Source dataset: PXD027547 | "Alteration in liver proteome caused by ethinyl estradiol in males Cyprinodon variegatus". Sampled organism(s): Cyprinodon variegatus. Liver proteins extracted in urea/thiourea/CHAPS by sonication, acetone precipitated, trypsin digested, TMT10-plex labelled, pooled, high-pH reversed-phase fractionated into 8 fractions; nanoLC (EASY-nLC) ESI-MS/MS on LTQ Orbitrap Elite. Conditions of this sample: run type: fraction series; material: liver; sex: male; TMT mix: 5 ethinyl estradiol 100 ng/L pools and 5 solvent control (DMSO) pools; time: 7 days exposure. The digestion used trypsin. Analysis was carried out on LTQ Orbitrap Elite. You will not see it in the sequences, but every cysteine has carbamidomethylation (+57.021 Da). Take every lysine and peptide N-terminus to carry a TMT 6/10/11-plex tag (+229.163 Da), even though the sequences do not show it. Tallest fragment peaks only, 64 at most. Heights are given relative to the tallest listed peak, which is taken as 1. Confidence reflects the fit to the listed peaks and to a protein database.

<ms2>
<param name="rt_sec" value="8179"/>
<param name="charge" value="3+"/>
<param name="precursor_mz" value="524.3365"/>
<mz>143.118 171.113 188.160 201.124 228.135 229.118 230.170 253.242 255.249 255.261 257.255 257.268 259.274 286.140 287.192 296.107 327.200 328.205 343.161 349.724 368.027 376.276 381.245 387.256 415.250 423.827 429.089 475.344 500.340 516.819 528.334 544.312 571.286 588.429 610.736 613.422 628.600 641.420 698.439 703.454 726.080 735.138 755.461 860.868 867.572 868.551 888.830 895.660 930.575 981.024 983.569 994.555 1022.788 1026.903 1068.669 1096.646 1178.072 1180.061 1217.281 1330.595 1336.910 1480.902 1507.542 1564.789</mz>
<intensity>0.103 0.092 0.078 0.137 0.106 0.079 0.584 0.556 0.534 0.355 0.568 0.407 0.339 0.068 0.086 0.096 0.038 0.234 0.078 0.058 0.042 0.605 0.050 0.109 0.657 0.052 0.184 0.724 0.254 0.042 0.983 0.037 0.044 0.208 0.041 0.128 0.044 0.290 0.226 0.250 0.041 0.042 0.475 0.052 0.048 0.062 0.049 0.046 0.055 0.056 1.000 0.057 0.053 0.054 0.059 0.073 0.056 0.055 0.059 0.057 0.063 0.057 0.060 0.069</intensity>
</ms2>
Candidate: GQLIGGLDIVK
Match confidence: 0.99
Modifications: only the fixed ones | Molecular formula: C66[13C]8H129N15[15N]2O19 | Precursor mass error: +1.1 ppm | Explained intensity: 61% | Bond coverage: 10 of 10 | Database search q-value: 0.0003 | From protein: Glutaredoxin 3 (A0A3Q2DER2) | Location: 306-316 | Precursor neutral mass: 1569.988 Da | Order taken from the database: none
What each peak is: internal IG-CO = 143.118 | internal IG = 171.113 | internal LD-CO = 201.124 | internal IGG = 228.135 | internal LD = 229.118 | intact tag = 230.170 | internal GLD = 286.140 | b1 = 287.192 | internal GGLD = 343.161 | y1 = 376.276 | a2 = 387.256 | b2 = 415.250 | y2 = 475.344 | a3 = 500.340 | b3 = 528.334 | y3 = 588.429 | a4 = 613.422 | b4 = 641.420 | b5 = 698.439 | y4 = 703.454 | b6 = 755.461 | b7 = 868.551 | y7 = 930.575 | b8 = 983.569 | b9 = 1096.646